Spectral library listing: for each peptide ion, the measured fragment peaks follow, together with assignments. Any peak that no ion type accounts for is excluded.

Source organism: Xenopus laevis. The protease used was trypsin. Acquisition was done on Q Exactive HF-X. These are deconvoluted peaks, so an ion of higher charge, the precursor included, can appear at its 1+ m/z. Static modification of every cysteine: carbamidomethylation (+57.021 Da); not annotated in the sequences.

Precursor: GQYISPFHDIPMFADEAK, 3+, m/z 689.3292
	101.072[9] "immonium Q"
	102.056[10] "immonium E"
	110.072[18] "immonium H"
	120.081[40] "immonium F"
	129.103[45] "y1-H2O+"
	136.076[36] "immonium Y"
	147.113[15] "y1+"
	169.061[49] "b2-NH3+"
	186.088[100] "b2+"
	201.124[16] "y2-NH3+"
	218.151[25] "y2+"
	329.182[8] "y3-H2O+"
	349.150[22] "b3+"
	497.214[15] "int PFHD"
	637.298[16] "y11++"
	680.328[19] "y6+"
	759.358[8] "y13++"
	811.366[14] "y7+"
	908.420[84] "y8+"
	1136.534[16] "y10+"
	1604.746[48] "b14+"
Certainty: 99%